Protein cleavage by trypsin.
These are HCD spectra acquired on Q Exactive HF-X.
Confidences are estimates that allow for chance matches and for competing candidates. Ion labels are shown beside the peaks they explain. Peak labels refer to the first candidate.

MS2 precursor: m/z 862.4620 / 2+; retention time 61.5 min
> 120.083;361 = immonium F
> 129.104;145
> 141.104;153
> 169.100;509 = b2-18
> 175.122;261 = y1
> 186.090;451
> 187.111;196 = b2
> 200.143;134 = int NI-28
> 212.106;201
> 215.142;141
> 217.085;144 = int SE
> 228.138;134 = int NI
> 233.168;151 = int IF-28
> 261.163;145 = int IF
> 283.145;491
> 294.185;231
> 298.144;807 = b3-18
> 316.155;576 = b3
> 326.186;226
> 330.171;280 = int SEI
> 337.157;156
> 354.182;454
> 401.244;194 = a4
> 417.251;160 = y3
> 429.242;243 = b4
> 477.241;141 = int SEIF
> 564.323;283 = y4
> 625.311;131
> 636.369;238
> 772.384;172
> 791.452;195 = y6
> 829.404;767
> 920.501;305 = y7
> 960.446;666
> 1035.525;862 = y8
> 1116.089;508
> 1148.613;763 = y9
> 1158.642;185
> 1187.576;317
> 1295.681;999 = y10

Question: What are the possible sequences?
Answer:
1. VSEIFLDENIFLER (confident, 99%)

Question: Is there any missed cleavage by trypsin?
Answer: The peptide contains none.

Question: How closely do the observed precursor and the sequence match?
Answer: The error is +15.4 ppm, given a calculated m/z of 862.4487.

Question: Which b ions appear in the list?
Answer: b2, b3 and b4.